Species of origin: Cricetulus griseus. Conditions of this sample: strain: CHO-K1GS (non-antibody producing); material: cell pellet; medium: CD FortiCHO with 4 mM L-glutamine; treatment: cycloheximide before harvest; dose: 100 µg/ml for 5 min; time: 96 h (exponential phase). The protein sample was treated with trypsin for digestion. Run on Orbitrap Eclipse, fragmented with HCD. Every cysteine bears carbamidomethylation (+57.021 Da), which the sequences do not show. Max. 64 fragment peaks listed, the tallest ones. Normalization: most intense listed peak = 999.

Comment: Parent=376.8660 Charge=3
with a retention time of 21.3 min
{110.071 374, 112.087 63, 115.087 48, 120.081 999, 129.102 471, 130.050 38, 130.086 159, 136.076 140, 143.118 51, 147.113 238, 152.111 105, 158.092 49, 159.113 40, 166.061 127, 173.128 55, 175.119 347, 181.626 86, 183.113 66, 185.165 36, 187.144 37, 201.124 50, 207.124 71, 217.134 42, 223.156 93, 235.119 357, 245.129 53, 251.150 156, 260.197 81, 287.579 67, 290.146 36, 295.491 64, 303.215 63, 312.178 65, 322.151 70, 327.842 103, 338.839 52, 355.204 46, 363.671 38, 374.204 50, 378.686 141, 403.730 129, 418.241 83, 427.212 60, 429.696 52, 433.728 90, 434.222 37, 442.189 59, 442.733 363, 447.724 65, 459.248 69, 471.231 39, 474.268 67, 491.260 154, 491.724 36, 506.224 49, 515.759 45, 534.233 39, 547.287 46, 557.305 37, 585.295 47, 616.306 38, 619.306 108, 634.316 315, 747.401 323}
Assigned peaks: 110.071 imm(H), 112.087 imm(R-NH3), 120.081 imm(F), 129.102 y1-H2O, 130.086 y1-NH3, 147.113 y1, 152.111 y2 2+, 173.128 int(LS-CO), 183.113 int(LS-H2O), 201.124 int(LS), 207.124 int(PH-CO), 217.134 a2, 223.156 int(HL-CO), 235.119 int(PH), 245.129 b2, 251.150 int(HL), 295.491 y7 3+, 303.215 y2, 327.842 y8 3+, 374.204 y6 2+, 418.241 y3, 433.728 y7-H2O 2+, 434.222 y7-NH3 2+, 442.733 y7 2+, 491.260 y8 2+, 547.287 y4, 616.306 y5-H2O, 634.316 y5, 747.401 y6
Sequence: FPHLSEDRK
Posterior probability: 0.99
Chemical formula: C50H77N15O15 | Monoisotopic mass: 1127.5724 Da | Share of listed intensity explained: 67% | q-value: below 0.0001 | Stretches of unproven order: none